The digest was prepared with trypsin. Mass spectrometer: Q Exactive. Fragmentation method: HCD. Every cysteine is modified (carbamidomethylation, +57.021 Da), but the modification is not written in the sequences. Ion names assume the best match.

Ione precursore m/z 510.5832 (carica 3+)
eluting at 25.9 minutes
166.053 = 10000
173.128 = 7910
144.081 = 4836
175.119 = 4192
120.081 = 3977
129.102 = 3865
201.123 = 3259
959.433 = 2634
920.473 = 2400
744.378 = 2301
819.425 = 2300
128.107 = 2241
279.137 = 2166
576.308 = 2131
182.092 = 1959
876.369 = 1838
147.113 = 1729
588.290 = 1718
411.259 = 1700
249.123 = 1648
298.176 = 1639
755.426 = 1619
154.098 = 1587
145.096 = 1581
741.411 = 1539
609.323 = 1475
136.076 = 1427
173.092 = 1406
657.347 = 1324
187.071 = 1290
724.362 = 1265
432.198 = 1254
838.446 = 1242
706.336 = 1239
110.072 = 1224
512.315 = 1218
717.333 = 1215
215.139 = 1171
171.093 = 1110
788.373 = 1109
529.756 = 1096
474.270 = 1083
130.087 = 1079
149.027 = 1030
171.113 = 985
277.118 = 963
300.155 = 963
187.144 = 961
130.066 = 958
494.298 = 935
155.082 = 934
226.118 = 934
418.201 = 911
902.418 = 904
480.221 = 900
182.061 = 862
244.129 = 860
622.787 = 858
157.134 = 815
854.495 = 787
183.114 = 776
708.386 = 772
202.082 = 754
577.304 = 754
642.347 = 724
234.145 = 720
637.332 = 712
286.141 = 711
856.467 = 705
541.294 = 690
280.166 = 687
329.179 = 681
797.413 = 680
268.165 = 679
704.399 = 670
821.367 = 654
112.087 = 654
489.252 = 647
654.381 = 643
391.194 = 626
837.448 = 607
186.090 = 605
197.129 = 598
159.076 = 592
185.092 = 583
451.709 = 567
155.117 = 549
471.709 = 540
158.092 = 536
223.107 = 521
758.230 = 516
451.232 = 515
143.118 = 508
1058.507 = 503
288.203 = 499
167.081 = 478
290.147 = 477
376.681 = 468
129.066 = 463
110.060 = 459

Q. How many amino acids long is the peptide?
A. Residues: 14.

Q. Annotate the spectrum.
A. {"y1 +R": 175.119, "y2 +L": 288.203, "y3 +M[Dioxidation]": 451.232, "y3^2+": 226.118, "y4 +H": 588.290, "y5 +E": 717.333, "y6 +A": 788.373, "y7 +N": 902.418, "y7^2+": 451.709, "y8 +G": 959.433, "y8^2+": 480.221, "y9 +V": 1058.507, "y9^2+": 529.756, "y11^2+ +GE": 622.787, "b2 +AT": 173.092, "y1-17": 158.092, "y8-17^2+": 471.709, "b2-18": 155.082, "b3-18": 268.165, "b8-18": 724.362, "a2": 145.096, "imm H": 110.072, "imm R-17": 112.087}

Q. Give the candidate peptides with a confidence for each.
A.
#1 ATLGEVGNAEHM[Dioxidation]LR - 0.90